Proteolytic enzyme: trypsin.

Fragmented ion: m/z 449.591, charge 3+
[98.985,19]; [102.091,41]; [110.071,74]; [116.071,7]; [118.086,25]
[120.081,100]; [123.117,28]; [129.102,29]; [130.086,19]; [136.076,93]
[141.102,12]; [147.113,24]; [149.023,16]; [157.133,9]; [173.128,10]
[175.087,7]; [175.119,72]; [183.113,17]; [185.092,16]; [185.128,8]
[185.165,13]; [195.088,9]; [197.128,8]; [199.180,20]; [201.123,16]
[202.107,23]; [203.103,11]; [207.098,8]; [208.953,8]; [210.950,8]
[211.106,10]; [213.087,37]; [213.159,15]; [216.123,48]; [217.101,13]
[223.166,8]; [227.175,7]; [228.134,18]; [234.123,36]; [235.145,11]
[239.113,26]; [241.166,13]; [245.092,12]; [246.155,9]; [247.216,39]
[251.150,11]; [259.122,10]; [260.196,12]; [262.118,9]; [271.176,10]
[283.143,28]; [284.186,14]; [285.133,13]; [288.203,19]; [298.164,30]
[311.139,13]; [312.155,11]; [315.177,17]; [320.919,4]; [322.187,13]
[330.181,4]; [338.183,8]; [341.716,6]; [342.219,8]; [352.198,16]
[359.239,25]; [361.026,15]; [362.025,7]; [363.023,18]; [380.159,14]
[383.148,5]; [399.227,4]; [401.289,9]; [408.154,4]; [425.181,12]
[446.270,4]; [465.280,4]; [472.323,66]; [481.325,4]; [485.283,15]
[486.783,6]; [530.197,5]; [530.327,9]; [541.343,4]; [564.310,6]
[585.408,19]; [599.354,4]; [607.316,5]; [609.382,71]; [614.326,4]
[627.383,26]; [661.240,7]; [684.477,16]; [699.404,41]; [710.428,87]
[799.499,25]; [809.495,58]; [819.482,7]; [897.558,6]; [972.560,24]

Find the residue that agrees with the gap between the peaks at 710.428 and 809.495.
It works out to 99.067, which fits valine (V) (residue mass 99.068).

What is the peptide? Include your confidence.
INFYVTHLIAR [very strong, 99%]

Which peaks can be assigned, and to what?
175.119 = y1 +R | 246.155 = y2 +A | 359.239 = y3 +I | 472.323 = y4 +L | 609.382 = y5 +H | 710.428 = y6 +T | 809.495 = y7 +V | 972.560 = y8 +Y | 486.783 = y8^2+ | 228.134 = b2 +IN | 211.106 = b2-17 | 338.183 = int VTH | 352.198 = int THL | 425.181 = int NFY | 465.280 = int THLI | 110.071 = immonium H | 120.081 = immonium F | 136.076 = immonium Y

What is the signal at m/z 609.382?
What appears at m/z 609.382 is y5, namely the last 5 residues (HLIAR), charge 1+.